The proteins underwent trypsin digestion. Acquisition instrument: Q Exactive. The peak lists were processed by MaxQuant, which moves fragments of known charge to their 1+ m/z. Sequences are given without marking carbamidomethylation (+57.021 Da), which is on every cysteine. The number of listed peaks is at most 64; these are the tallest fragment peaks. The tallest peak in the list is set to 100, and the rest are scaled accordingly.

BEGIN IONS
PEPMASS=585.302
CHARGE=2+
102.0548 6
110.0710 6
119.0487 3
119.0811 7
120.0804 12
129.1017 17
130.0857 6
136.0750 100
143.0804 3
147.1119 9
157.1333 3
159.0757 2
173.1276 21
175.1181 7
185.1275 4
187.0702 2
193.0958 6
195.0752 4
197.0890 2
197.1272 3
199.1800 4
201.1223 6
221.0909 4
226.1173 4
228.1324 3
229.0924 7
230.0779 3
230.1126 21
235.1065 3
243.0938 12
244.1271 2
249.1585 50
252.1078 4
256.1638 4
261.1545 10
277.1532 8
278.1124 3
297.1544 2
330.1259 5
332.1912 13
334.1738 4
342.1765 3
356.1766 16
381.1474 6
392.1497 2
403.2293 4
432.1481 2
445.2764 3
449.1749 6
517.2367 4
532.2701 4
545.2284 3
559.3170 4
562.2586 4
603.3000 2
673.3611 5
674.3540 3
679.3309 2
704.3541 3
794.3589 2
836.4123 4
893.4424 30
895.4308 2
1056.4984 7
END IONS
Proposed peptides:
1. IYGYNNIANK 0.99
PTMs: none | Chemical formula: C53H80N14O16 | Explained intensity: 60% | Bond coverage: 9 of 9
Ion assignments: 129.1017 (y1-H2O); 130.0857 (y1-NH3); 136.0750 (imm Y); 147.1119 (y1); 157.1333 (internal IA-CO); 185.1275 (internal IA); 193.0958 (internal YG-CO); 221.0909 (internal YG); 228.1324 (internal NI); 229.0924 (internal NN); 244.1271 (y2-NH3); 249.1585 (a2); 261.1545 (y2); 277.1532 (b2); 278.1124 (internal YN); 332.1912 (y3); 334.1738 (b3); 342.1765 (internal NNI); 445.2764 (y4); 449.1749 (internal GYNN); 559.3170 (y5); 673.3611 (y6); 893.4424 (y8); 1056.4984 (y9)